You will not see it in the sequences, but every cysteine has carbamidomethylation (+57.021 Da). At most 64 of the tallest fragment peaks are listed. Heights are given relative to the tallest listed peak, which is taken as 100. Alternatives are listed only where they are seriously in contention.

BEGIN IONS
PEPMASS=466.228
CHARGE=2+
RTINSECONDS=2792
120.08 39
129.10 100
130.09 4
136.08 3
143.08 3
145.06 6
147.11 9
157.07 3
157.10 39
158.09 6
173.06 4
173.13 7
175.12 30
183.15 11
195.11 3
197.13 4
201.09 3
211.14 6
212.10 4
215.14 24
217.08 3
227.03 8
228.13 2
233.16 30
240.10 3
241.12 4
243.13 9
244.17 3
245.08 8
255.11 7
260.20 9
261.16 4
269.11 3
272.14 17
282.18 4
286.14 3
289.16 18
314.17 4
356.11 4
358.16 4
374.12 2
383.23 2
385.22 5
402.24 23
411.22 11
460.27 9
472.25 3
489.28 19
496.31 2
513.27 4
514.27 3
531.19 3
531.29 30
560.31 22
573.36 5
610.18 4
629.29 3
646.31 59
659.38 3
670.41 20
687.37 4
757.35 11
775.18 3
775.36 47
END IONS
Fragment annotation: 175.12 [y1 +R], 289.16 [y2 +N], 402.24 [y3 +L], 531.29 [y4 +E], 646.31 [y5 +D], 775.36 [y6 +E], 157.10 [b1 +[Carbamyl]-L], 286.14 [b2 +E], 158.09 [y1-NH3], 272.14 [y2-NH3], 385.22 [y3-NH3], 513.27 [y4-H2O], 629.29 [y5-NH3], 129.10 [a1], 215.14 [int(EL-CO)], 217.08 [int(ED-CO)], 228.13 [int(LN)], 243.13 [int(EL)], 245.08 [int(ED)], 356.11 [int(EDE-H2O)], 358.16 [int(DEL)], 374.12 [int(EDE)]
Shortlist:
#1 [Carbamyl]-LEDELNR, probability 0.90
Chemical formula: C37H62N12O16 | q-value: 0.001 | Order taken from the database: none

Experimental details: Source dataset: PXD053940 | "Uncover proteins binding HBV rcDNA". Organism of origin: Homo sapiens. Sample details: strain: HepG2-NTCP-K7; material: cell extract; time: 5 min; extract: streptavidin bead pull-down, urea elution. The proteins were cleaved with trypsin. The instrument in this experiment was Orbitrap Exploris 480; ions were fragmented by HCD.